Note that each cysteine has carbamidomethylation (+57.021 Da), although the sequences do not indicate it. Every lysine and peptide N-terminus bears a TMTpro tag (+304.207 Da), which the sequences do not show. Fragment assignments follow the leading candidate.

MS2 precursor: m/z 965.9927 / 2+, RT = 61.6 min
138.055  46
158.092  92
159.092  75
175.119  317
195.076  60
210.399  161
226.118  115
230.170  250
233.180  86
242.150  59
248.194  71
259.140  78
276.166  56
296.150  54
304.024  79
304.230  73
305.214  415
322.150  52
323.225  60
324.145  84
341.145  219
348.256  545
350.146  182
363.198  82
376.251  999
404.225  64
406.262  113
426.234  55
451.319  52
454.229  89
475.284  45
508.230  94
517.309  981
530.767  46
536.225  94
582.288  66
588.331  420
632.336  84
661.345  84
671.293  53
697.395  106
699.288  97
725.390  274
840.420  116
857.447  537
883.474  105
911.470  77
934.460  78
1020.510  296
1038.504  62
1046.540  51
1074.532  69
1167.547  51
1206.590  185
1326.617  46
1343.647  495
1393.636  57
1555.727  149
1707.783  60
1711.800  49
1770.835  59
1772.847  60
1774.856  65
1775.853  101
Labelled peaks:
158.092  y1-17
159.092  immonium W
175.119  y1
226.118  int(PQ)
242.150  int(LQ)
259.140  y2-17
276.166  y2
296.150  int(HW-28)
305.214  intact tag
324.145  int(HW)
341.145  int(PQD)
348.256  a1
350.146  int(PDH)
376.251  b1
404.225  y3
454.229  int(PQDL)
517.309  y4
536.225  int(PDHW)
582.288  int(PQDLQ)
588.331  b3
632.336  y5
697.395  a4
699.288  int(PDHWY)
725.390  b4
840.420  y7-17
857.447  y7
883.474  a5
911.470  b5
1020.510  y8
1046.540  a6
1074.532  b6
1206.590  y9
1326.617  y10-17
1343.647  y10
1555.727  y12
What it could be:
1) APDHWYPQDLQTR	near certain, 99%
Modifications: only the fixed ones
Elemental formula: C81[13C]7H128N22[15N]2O25
Cleavages seen: 10 of 12
Precursor neutral mass: 1929.971 Da
Stretches of unproven order: P2-D3, P7-Q8

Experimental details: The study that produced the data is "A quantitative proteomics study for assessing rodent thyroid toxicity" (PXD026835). Species sampled: Rattus norvegicus. Conditions of this sample: strain: Wistar (RjHan:WI), male; material: liver; fraction: 2. Proteins were subjected to digestion with trypsin. Instrument and fragmentation method: Q Exactive HF, HCD.